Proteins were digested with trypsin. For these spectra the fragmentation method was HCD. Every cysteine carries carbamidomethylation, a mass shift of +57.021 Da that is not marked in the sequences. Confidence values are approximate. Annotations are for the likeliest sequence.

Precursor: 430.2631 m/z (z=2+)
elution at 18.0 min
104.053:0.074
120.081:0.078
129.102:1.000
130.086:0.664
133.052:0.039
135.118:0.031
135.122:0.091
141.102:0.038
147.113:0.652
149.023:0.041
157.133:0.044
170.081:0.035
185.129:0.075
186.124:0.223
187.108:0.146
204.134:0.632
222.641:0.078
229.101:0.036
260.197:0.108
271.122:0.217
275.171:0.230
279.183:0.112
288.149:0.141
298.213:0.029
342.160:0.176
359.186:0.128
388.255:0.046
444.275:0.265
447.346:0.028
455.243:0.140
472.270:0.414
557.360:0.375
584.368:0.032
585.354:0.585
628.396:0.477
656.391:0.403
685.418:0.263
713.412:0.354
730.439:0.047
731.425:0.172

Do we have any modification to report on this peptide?
No, nothing to report.

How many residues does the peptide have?
Residue count: 8.

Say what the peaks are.
104.053 (imm. M) | 129.102 (y1-H2O) | 130.086 (y1-NH3) | 147.113 (y1) | 157.133 (int AL-CO) | 185.129 (int AL) | 186.124 (y2-H2O) | 187.108 (y2-NH3) | 204.134 (y2) | 271.122 (b2-NH3) | 275.171 (y3) | 288.149 (b2) | 298.213 (int ALL) | 342.160 (b3-NH3) | 359.186 (b3) | 388.255 (y4) | 444.275 (a4) | 455.243 (b4-NH3) | 472.270 (b4) | 557.360 (a5) | 585.354 (b5) | 628.396 (a6) | 656.391 (b6) | 685.418 (a7) | 713.412 (b7)

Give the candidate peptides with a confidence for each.
* MRALLAGK [99%]